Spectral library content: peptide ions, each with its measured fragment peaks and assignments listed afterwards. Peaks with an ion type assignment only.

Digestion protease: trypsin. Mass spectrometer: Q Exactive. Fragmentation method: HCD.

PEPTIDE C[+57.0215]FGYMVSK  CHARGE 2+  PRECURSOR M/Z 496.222
72.081 <574> Imm-V
84.081 <305> Imm-K-NH3
101.108 <44> Imm-K
104.053 <126> Imm-M
120.081 <837> Imm-F
129.103 <491> y1-H2O
130.087 <180> y1-NH3
133.044 <530> a1
136.076 <647> Imm-Y
147.113 <337> y1
216.134 <92> y2-H2O
234.146 <472> y2
280.112 <999> a2
305.161 <47> y5-H2O(2+)
308.108 <93> b2
333.215 <155> y3
352.134 <247> int(GYM)
365.128 <98> b3
368.162 <57> int(FGY)
451.202 <53> int(GYMV)
464.255 <138> y4
500.195 <41> a4
528.195 <39> b4
627.326 <45> y5
684.339 <384> y6
831.405 <61> y7
Probability: 99%

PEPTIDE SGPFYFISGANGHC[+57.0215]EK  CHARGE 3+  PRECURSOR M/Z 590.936
127.086 <69> int(GP-CO)
129.102 <39> y1-H2O
130.086 <29> y1-NH3
136.076 <225> Imm-Y
145.061 <100> b2
147.112 <48> y1
155.082 <86> int(GP)
201.123 <27> int(IS)
216.099 <21> int(SGA)
217.134 <579> int(PF-CO)
224.103 <47> b3-H2O
233.165 <318> int(FI-CO)
242.114 <158> b3
245.128 <333> int(PF)
258.143 <24> y2-H2O
261.160 <87> int(FI)
276.156 <20> y2
283.144 <510> int(FY-CO)
287.126 <20> y4(2+)
298.095 <19> int(HC[+57.0215])
302.149 <37> int(GPF)
311.139 <471> int(FY)
315.637 <28> y5(2+)
330.178 <21> int(FIS-H2O)
348.192 <31> int(FIS)
361.188 <125> a4
371.172 <46> b4-H2O
372.659 <43> y6(2+)
389.181 <38> b4
399.664 <22> y7-NH3(2+)
408.190 <155> int(PFY)
419.160 <20> y3-NH3
424.224 <36> int(YFI)
436.186 <149> y3
458.206 <123> int(FYF)
471.197 <22> y9-H2O(2+)
471.692 <46> y9-NH3(2+)
480.203 <233> y9(2+)
534.233 <55> b5-H2O
536.746 <140> y10(2+)
542.917 <98> y14(3+)
552.244 <38> b5
555.259 <123> int(PFYF)
573.245 <116> y4
610.279 <143> y11(2+)
630.267 <189> y5
668.344 <21> int(PFYFI)
681.308 <31> b6-H2O
683.304 <22> y12-NH3(2+)
691.810 <151> y12(2+)
699.312 <44> b6
727.280 <51> y6-NH3
744.311 <230> y6
765.346 <56> y13(2+)
765.845 <60> y13(2+) isotope
815.342 <96> y7
872.368 <362> y8
941.390 <98> y9-H2O
942.375 <141> y9-NH3
959.400 <999> y9
1054.470 <29> y10-H2O
1055.466 <41> y10-NH3
1072.483 <249> y10
1219.545 <80> y11
1382.613 <27> y12
Probability: 99%

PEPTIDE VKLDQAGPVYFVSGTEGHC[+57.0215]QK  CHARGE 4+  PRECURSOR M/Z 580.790
169.133 <319> int(PV-CO)
187.108 <84> int(VS)
195.088 <35> int(GH)
197.129 <121> int(PV)
201.122 <45> int(LD-CO)
219.149 <393> int(FV-CO)
228.098 <43> int(SGT-H2O)
228.171 <78> b2
229.118 <60> int(LD)
235.144 <52> int(VY-CO)
244.092 <59> int(DQ)
246.109 <37> int(SGT)
247.144 <159> int(FV)
254.150 <40> int(GPV)
258.144 <51> y2-NH3
263.139 <71> int(VY)
283.144 <599> int(YF-CO)
311.139 <392> int(YF)
341.256 <35> b3
357.176 <40> int(LDQ)
360.191 <68> int(PVY)
370.663 <44> y6-H2O(2+)
396.717 <33> b8-NH3(2+)
418.175 <39> y3-NH3
428.213 <56> int(LDQA)
430.192 <109> y7(2+)
435.202 <239> y3
449.695 <69> y8-H2O(2+)
456.280 <53> b4
458.701 <167> y8(2+)
493.209 <136> y9-H2O(2+)
502.217 <665> y9(2+)
507.263 <47> int(PVYF)
536.919 <36> y14(3+)
537.255 <40> y14(3+) isotope
542.747 <56> y10-H2O(2+)
551.752 <458> y10(2+)
572.262 <172> y4
584.342 <98> b5
616.280 <56> y11-H2O(2+)
625.285 <236> y11(2+)
629.283 <382> y5
655.378 <67> b6
694.385 <67> b7-H2O
695.373 <129> b7-NH3
697.812 <40> y12-H2O(2+)
706.815 <244> y12(2+)
712.399 <605> b7
740.313 <53> y6-H2O
756.354 <38> y13(2+)
758.325 <207> y6
809.450 <69> b8
859.369 <138> y7
880.524 <56> a9
891.499 <49> b9-NH3
908.519 <396> b9
916.393 <399> y8
985.421 <81> y9-H2O
1003.426 <999> y9
1043.584 <38> a10
1071.584 <191> b10
1084.479 <40> y10-H2O
1102.496 <313> y10
1218.663 <34> b11
1249.555 <84> y11
1412.625 <48> y12
Probability: 99%

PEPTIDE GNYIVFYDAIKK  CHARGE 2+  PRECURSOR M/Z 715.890
120.081 <285> Imm-F
129.102 <310> y1-H2O
130.087 <117> y1-NH3
136.076 <964> Imm-Y
147.112 <208> y1
155.046 <103> b2-NH3
172.072 <477> b2
249.161 <159> int(YI-CO)
275.207 <247> y2
277.154 <92> int(YI)
307.140 <225> a3
335.135 <999> b3
426.164 <103> int(FYD)
431.196 <83> b4-NH3
459.329 <124> y4
497.204 <86> int(FYDA)
574.354 <87> y5
642.836 <210> b11(2+)
737.418 <129> y6
884.485 <360> y7
983.557 <800> y8
Probability: 99%

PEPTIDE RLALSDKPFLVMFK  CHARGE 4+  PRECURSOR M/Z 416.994
120.081 <212> Imm-F
129.103 <637> y1-H2O
130.087 <152> y1-NH3
147.113 <283> y1
185.166 <15> int(LV-CO)
203.122 <67> int(VM-CO)
213.160 <17> int(LV)
217.134 <235> int(PF-CO)
231.117 <68> int(VM)
242.198 <112> a2
244.130 <43> int(DK)
245.130 <236> int(PF)
251.122 <161> int(MF-CO)
253.167 <29> b2-NH3
262.649 <21> y4(2+)
270.193 <229> b2
276.172 <86> y2-H2O
279.117 <43> int(MF)
294.182 <439> y2
313.235 <397> a3
323.220 <31> b3-H2O
324.205 <17> b3-NH3
341.230 <999> b3
344.200 <23> int(LVM)
358.213 <185> int(PFL)
360.229 <17> int(FLV)
373.225 <16> int(KPF)
425.223 <434> y3
426.319 <147> a4
441.253 <46> y7(2+)
454.315 <224> b4
457.281 <112> int(PFLV)
486.309 <25> int(KPFL)
505.298 <49> y8(2+)
514.799 <98> b9(2+)
523.337 <15> b5-H2O
524.292 <260> y4
541.350 <51> b5
562.335 <20> b10-H2O(2+)
571.342 <34> b10(2+)
588.323 <42> int(PFLVM)
606.329 <67> y10(2+)
637.374 <44> y5
638.369 <71> b6-H2O
656.375 <373> b6
735.391 <43> int(PFLVMF)
766.457 <27> b7-H2O
784.466 <178> b7
881.498 <358> y7
1009.591 <15> y8
Probability: 99%